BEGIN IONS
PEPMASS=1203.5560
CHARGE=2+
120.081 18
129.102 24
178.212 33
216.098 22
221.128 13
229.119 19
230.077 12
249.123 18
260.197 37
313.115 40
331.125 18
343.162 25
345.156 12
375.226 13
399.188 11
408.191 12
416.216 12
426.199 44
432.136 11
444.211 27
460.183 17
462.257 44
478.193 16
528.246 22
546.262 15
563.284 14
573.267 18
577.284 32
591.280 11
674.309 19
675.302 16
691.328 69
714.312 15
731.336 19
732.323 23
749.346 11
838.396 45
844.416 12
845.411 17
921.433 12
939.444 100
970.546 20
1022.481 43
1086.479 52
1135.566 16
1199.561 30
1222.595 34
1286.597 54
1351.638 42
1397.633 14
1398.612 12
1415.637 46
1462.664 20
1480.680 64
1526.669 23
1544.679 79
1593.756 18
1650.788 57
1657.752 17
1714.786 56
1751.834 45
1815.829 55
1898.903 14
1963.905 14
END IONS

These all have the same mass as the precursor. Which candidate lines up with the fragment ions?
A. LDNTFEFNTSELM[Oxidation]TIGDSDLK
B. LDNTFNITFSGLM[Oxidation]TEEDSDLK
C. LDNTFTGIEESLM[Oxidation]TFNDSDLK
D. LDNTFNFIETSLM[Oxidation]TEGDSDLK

C, LDNTFTGIEESLM[Oxidation]TFNDSDLK. Totals of matched b and y ions: 9 for A, 9 for B, 20 for C and 9 for D.

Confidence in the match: 0.99
Ion assignments:
m/z 120.081: imm F
m/z 129.102: y_1-H2O
m/z 216.098: int. NT
m/z 221.128: int. TF-CO
m/z 229.119: b_2
m/z 230.077: int. DN
m/z 249.123: int. TF
m/z 260.197: y_2
m/z 313.115: int. DNT-H2O
m/z 331.125: int. DNT
m/z 343.162: b_3
m/z 375.226: y_3
m/z 416.216: a_4
m/z 426.199: b_4-H2O
m/z 432.136: int. NDSD
m/z 444.211: b_4
m/z 462.257: y_4
m/z 478.193: int. DNTF
m/z 563.284: a_5
m/z 573.267: b_5-H2O
m/z 577.284: y_5
m/z 591.280: b_5
m/z 674.309: b_6-H2O
m/z 675.302: b_6-NH3
m/z 691.328: y_6
m/z 731.336: b_7-H2O
m/z 732.323: b_7-NH3
m/z 749.346: b_7
m/z 838.396: y_7
m/z 844.416: b_8-H2O
m/z 845.411: b_8-NH3
m/z 921.433: y_8-H2O
m/z 939.444: y_8
m/z 1022.481: y_9-CH4SO
m/z 1086.479: y_9
m/z 1135.566: y_10-CH4SO
m/z 1199.561: y_10
m/z 1222.595: y_11-CH4SO
m/z 1286.597: y_11
m/z 1351.638: y_12-CH4SO
m/z 1397.633: y_12-H2O
m/z 1398.612: y_12-NH3
m/z 1415.637: y_12
m/z 1480.680: y_13-CH4SO
m/z 1526.669: y_13-H2O
m/z 1544.679: y_13
m/z 1593.756: y_14-CH4SO
m/z 1650.788: y_15-CH4SO
m/z 1657.752: y_14
m/z 1714.786: y_15
m/z 1751.834: y_16-CH4SO
m/z 1815.829: y_16
m/z 1898.903: y_17-CH4SO